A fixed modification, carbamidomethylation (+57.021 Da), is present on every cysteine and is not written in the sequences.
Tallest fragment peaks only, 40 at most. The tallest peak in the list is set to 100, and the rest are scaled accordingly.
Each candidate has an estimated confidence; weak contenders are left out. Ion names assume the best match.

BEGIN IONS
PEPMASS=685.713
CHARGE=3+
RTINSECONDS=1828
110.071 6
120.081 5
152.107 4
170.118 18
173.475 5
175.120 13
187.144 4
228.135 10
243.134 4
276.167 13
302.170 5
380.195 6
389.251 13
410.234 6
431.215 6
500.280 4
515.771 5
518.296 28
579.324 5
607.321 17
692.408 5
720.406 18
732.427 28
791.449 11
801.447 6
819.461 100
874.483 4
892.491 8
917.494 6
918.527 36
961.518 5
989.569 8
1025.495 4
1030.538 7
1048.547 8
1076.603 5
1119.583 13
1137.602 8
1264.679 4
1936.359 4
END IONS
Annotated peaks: 175.120: y1+ | 276.167: y2+ | 389.251: y3+ | 518.296: y4+ | 732.427: y5+ | 819.461: y6+ | 410.234: y6++ | 918.527: y7+ | 989.569: y8+ | 1076.603: y9+ | 1264.679: y11+ | 228.135: b2+ | 607.321: b5+ | 720.406: b6+ | 791.449: b7+ | 892.491: b8+ | 1137.602: b11+ | 500.280: y4-H2O+ | 801.447: y6-H2O+ | 874.483: b8-H2O+ | 961.518: b9-H2O+ | 1048.547: b10-H2O+ | 1119.583: b11-H2O+ | 579.324: a5+ | 692.408: a6+ | 243.134: internal LE | 302.170: internal SK[+86.0368] | 380.195: internal LEH | 431.215: internal SK[+86.0368]E | 110.071: Imm-H
Top hit: LNLEHIATSSAVSK[+86.0368]ELTR (90%)
Modified residues: hydroxyisobutyrylation on K14
Calculated monoisotopic mass: 2054.1008 Da
Taxon: Mus musculus
Residues whose order the peaks leave open: L1-N2, L3-H5

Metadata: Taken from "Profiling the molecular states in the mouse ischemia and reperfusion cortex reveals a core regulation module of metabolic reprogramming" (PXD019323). The biological source of the sample is Mus musculus. Proteins were proteolysed with trypsin. Fragmentation: HCD; instrument: Q Exactive Plus.